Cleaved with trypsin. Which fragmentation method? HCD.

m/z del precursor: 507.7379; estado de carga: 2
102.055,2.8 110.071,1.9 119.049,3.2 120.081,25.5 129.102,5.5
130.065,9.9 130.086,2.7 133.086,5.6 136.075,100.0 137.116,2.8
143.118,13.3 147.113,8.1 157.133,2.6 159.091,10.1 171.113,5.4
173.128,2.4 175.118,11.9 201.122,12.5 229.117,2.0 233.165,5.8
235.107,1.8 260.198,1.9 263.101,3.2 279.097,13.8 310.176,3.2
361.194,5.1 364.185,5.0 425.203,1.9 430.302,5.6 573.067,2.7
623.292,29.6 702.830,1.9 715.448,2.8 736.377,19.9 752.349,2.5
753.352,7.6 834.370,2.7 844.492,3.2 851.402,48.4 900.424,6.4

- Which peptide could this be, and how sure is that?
  YN[Deamidated]LDFWR, 99%

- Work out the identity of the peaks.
  120.081 (Imm-F), 136.075 (Imm-Y), 159.091 (Imm-W), 175.118 (y1), 201.122 (int(N[Deamidated]L-CO)), 229.117 (int(N[Deamidated]L)), 235.107 (int(DF-CO)), 263.101 (int(DF)), 279.097 (b2), 361.194 (y2), 364.185 (a3), 623.292 (y4), 736.377 (y5), 834.370 (y6-NH3), 851.402 (y6)

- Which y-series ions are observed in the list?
  y1, y2, y4, y5 and y6.

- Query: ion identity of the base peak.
  m/z 136.075 is assigned as Imm-Y, that is, the immonium ion of tyrosine.

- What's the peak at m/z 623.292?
  m/z 623.292 is labelled y4, which refers to the last 4 residues (DFWR), charge 1+.